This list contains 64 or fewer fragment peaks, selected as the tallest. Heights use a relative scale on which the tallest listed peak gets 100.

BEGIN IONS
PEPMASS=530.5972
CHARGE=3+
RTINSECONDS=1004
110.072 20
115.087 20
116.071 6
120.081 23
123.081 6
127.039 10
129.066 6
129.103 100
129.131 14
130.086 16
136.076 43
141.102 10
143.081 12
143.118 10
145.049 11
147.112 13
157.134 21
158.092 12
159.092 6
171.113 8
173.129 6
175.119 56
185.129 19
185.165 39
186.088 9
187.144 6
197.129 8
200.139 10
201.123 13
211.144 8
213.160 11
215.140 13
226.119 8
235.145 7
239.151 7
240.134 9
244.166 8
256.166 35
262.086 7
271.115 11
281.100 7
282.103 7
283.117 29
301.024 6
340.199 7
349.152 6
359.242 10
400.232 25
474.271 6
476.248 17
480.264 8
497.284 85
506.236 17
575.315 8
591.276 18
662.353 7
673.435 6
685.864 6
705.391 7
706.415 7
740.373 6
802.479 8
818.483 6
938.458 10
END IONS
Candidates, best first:
* AALVYGQM(ox)NEPPGAR (confidence 99%)
Precursor error: +1.9 ppm; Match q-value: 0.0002; Residues whose order the peaks leave open: V4-G6, Q7-M8, N9-E10, P12-A14
Peak annotations: 175.12: y1 | 400.23: y4 | 497.28: y5 | 740.37: y7 | 143.08: b2 | 256.17: b3 | 575.32: b6 | 158.09: y1-NH3 | 480.26: y5-NH3 | 115.09: a2 | 226.12: internal PGA | 349.15: internal YGQ | 136.08: immonium Y

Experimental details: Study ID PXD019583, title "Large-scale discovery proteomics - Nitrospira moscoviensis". Species: Nitrospira moscoviensis. The sample: strain: M-1; genome: NZ_CP011801.1; material: cells; medium: NOB mineral salts medium with nitrite; setting: membrane bioreactor, steady state; extract: membrane protein fraction (DDM solubilised). Cleavage enzyme: trypsin. MS/MS acquired on Q Exactive.